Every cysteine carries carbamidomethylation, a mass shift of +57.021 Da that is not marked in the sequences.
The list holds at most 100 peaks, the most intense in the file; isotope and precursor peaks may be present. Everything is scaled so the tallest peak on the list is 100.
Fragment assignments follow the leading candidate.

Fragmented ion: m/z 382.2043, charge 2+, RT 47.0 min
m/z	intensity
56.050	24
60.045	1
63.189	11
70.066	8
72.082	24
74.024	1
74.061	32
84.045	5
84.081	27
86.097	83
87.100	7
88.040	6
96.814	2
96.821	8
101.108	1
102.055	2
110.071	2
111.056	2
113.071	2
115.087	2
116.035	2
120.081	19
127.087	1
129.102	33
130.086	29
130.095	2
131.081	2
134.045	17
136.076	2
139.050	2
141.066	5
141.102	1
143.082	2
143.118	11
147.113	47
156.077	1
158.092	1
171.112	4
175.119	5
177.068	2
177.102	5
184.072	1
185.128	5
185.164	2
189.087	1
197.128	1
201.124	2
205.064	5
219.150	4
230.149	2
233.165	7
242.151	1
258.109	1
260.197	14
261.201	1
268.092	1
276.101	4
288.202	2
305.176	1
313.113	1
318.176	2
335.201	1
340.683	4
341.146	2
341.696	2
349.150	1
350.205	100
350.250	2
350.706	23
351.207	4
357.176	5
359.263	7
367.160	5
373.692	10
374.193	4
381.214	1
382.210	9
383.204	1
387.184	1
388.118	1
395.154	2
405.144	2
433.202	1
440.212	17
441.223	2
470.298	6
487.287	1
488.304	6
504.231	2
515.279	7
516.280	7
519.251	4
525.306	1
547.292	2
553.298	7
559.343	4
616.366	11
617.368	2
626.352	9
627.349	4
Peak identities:
y1 +K 147.113
y2 +I 260.197
y3 +V 359.263
y4 +E 488.304
y5 +A 559.343
y6 +G 616.366
b2 +M[Oxidation]G 205.064
b3 +A 276.101
b4 +E 405.144
y1-H2O 129.102
y1-NH3 130.086
y4-H2O 470.298
b2-CH4SO 141.066
b4-CH4SO 341.146
b5-CH4SO 440.212
b6-CH4SO 553.298
a2 177.068
prec-CH4SO^2+ 350.205
prec-NH3^2+ 373.692
int(GAE) 258.109
int(GAEV) 357.176
immonium V 72.082
immonium E-H2O 84.045
immonium K-NH3 84.081
immonium L/I 86.097
immonium K 101.108
immonium E 102.055
immonium L/I isotope 87.100
y2 isotope 261.201
prec-CH4SO^2+ isotope 350.706
prec-CH4SO^2+ 2nd isotope 351.207
prec-NH3^2+ isotope 374.193
y6 isotope 617.368
Leading candidate: M[Oxidation]GAEVIK (very high, 99%)
Mods: oxidation on M1
Calculated monoisotopic mass: 762.3946 Da
Bond coverage: 6 of 6
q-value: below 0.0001
Neutral mass: 762.394 Da

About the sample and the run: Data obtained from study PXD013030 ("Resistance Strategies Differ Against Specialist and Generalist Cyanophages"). Sample conditions: organism: Synechococcus; treatment: uninfected. Protease: trypsin. Fragmentation by HCD; spectra measured on Q Exactive.